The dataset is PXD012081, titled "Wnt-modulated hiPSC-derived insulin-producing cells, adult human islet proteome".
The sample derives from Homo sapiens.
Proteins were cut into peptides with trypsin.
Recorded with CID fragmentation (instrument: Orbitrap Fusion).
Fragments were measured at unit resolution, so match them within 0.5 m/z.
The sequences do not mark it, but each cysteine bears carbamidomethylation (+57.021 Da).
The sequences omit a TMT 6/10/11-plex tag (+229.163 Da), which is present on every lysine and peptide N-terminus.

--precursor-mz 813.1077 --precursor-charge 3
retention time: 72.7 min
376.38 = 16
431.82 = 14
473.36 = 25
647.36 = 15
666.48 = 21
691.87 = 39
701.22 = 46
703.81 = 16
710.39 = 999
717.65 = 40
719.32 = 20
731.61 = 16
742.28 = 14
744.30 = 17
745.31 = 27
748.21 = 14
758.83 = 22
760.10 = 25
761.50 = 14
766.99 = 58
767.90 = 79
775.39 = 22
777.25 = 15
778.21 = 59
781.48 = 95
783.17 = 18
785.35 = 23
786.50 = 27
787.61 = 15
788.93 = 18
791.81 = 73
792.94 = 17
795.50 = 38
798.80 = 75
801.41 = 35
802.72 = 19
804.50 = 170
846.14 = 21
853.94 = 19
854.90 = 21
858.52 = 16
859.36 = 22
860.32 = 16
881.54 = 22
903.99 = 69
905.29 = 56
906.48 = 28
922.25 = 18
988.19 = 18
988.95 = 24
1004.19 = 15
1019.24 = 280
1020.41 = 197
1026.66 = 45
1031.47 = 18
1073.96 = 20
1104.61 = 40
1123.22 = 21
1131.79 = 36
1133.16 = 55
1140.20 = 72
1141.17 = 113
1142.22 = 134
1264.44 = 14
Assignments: 905.29: y8 | 710.39: y11^2 | 775.39: b6 | 1019.24: b8 | 906.48: y8+i | 1020.41: b8+i
Proposed sequence: GVSSSQEN[Deamidated]GKVWSVASTVR
Match confidence: 95%
PTMs: deamidation on N8
Formula: C99[13C]8H175N27[15N]2O35
Theoretical neutral mass: 2436.3014 Da
Bonds covered: 3 of 18
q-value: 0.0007
Observed mass: 2436.301 Da
Residues the ladder does not order: G1-Q6, E7-N8, G9-V11, W12-R19